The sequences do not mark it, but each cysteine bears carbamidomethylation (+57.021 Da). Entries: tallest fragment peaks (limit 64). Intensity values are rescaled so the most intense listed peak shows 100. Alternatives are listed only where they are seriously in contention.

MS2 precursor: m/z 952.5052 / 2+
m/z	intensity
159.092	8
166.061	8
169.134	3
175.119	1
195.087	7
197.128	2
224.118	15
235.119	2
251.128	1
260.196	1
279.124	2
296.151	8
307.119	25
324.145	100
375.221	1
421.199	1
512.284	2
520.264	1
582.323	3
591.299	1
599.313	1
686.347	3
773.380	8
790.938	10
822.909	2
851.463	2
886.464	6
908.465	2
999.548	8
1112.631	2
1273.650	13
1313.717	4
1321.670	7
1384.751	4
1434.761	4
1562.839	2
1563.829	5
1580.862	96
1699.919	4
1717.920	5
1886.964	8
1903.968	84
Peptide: WHPVASNILLSSSHDLK [99%]
Calculated mass: 1902.9952 Da; Explained intensity: 62%; Backbone bonds with an ion: 14 of 16; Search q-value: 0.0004; Protein: Coronin (NEMVEDRAFT_v1g12130, A7SAI2); Protein positions: 137-153; Measured neutral mass: 1902.996 Da; Order not fixed by the main ion series: S6-N7, L16-K17
Assigned peaks:
- imm W, 159.092
- int(PV-CO), 169.134
- int(PV), 197.128
- int(HP), 235.119
- y2, 260.196
- a2, 296.151
- b2, 324.145
- y3, 375.221
- b3, 421.199
- y4, 512.284
- b4, 520.264
- int(PVASNI), 582.323
- b5, 591.299
- y5, 599.313
- y6, 686.347
- y7, 773.380
- y15++, 790.938
- b15++, 822.909
- y8, 886.464
- y9, 999.548
- y10, 1112.631
- y12, 1313.717
- y13, 1384.751
- y15-H2O, 1562.839
- y15-NH3, 1563.829
- y15, 1580.862
- y16-H2O, 1699.919
- y16, 1717.920

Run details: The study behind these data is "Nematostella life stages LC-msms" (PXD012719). Taxon: Nematostella vectensis. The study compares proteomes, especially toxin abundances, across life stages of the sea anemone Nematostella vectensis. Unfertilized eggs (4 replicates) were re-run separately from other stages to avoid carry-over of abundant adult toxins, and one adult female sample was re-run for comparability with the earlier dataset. The enzyme used for digestion was trypsin. Mass spectrometer used: Q Exactive. Multiply charged fragments may be listed at their singly charged m/z, since the data were charge-deconvoluted.